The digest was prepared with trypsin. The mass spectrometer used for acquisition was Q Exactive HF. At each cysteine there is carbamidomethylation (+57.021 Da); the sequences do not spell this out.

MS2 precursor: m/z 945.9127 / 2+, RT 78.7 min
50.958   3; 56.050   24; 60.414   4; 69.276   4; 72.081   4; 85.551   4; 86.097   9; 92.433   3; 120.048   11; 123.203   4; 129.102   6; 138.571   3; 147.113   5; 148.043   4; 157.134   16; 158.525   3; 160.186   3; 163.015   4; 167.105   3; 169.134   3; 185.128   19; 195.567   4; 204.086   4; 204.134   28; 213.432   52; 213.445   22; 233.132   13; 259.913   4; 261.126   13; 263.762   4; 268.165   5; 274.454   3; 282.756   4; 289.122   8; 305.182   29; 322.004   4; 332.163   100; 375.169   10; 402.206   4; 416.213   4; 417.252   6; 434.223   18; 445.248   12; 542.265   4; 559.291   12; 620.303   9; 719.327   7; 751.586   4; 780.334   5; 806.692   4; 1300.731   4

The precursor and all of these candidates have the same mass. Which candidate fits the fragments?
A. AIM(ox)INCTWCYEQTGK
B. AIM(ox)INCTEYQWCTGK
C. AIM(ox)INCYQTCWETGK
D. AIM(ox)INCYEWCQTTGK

(C)

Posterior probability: 0.99
Peak identities: y1+ = 147.11, y2+ = 204.13, y3+ = 305.18, y4+ = 434.22, y5+ = 620.30, y6+ = 780.33, b2+ = 185.13, b3+ = 332.16, b4+ = 445.25, b5+ = 559.29, b6+ = 719.33, y1-H2O+ = 129.10, y4-H2O+ = 416.21, b3-CH4SO+ = 268.17, b5-NH3+ = 542.27, a2+ = 157.13, a4+ = 417.25, IM(ox)-CO internal = 233.13, IM(ox) internal = 261.13, M(ox)IN internal = 375.17, L/I immonium = 86.10